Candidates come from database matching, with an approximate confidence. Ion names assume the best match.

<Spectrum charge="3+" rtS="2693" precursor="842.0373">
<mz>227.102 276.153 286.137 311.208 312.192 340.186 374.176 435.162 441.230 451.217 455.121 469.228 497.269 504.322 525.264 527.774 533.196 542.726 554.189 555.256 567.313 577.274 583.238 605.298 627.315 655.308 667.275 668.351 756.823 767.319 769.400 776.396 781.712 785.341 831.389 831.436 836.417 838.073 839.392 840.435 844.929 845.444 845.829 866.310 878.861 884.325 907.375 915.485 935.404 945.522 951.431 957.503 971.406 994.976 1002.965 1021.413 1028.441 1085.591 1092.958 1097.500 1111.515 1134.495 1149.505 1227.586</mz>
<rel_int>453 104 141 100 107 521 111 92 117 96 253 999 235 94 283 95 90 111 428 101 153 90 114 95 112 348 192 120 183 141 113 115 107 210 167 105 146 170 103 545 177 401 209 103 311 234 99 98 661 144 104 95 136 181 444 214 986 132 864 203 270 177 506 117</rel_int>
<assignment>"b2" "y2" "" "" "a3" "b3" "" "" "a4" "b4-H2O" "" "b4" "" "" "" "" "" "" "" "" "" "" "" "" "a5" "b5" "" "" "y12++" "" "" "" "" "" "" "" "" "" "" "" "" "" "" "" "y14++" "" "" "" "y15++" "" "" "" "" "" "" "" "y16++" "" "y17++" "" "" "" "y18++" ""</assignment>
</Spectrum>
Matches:
1. (+26.02)-EALEWLDENQNSEKEEYDEK: 0.40
2. none of these: 0.60
Precursor neutral mass: 2523.090 Da

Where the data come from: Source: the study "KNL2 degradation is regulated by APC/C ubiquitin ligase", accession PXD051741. The sample was taken from Arabidopsis thaliana. Sample details: extract: IgG bead affinity purification, in-gel tryptic digest. Peptides were produced with trypsin as the protease. Mass spectrometer: maXis.